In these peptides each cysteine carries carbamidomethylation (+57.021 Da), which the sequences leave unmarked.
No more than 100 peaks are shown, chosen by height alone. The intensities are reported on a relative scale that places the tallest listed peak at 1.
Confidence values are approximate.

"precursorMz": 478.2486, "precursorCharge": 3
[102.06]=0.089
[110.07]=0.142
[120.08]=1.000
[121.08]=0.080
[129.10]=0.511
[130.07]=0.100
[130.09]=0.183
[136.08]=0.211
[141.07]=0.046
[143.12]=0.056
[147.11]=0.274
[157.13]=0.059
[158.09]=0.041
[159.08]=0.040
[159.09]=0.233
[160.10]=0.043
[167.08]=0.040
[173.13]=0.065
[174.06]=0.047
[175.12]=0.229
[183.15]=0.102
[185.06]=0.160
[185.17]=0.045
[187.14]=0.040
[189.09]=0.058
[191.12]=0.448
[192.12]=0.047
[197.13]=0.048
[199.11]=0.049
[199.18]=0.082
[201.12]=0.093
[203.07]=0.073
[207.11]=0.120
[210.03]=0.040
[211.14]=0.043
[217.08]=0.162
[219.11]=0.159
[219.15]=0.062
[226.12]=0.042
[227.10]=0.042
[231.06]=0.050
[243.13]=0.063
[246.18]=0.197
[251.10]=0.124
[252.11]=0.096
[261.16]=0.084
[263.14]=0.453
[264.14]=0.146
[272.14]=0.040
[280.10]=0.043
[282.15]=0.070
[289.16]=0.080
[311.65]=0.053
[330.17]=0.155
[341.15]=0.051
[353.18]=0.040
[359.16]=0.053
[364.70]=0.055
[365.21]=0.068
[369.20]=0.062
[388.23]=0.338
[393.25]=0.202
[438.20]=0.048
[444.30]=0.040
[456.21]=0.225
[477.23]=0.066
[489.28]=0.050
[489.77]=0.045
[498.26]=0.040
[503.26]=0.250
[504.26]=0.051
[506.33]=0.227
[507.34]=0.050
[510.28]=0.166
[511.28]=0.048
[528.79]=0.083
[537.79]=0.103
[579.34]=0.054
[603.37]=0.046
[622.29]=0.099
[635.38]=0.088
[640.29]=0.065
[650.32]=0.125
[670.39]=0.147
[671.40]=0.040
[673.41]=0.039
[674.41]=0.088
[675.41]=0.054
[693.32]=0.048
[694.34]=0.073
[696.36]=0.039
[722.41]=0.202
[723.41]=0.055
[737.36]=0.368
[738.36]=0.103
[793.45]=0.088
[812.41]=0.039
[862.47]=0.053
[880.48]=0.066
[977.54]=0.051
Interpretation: DDKPPSASELFVK
Probability: 99%
PTMs: none | Formula: C64H101N15O22 | Calculated monoisotopic mass: 1431.7246 Da | Mass error: -0.4 ppm | Stretches of unproven order: none
Ions assigned:
| m/z | ion |
|---|---|
| 102.06 | immonium E |
| 120.08 | immonium F |
| 121.08 | immonium F isotope |
| 129.10 | y1-H2O |
| 130.09 | y1-NH3 |
| 147.11 | y1 |
| 197.13 | y3 2+ |
| 203.07 | a2 |
| 231.06 | b2 |
| 246.18 | y2 |
| 264.14 | int PPS-H2O |
| 282.15 | int PPS |
| 311.65 | b6-H2O 2+ |
| 330.17 | int SEL |
| 341.15 | b3-H2O |
| 353.18 | int PPSA |
| 359.16 | b3 |
| 393.25 | y3 |
| 438.20 | b4-H2O |
| 456.21 | b4 |
| 477.23 | int SELF |
| 506.33 | y4 |
| 507.34 | y4 isotope |
| 528.79 | y10-H2O 2+ |
| 537.79 | y10 2+ |
| 622.29 | b6-H2O |
| 635.38 | y5 |
| 640.29 | b6 |
| 693.32 | b7-H2O |
| 722.41 | y6 |
| 723.41 | y6 isotope |
| 793.45 | y7 |
| 862.47 | y8-H2O |
| 880.48 | y8 |
| 977.54 | y9 |

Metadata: The sample derives from Fusarium graminearum. Experimental condition: extract: stress granule-enriched fraction. The digestion used trypsin. Instrument of acquisition: Q Exactive.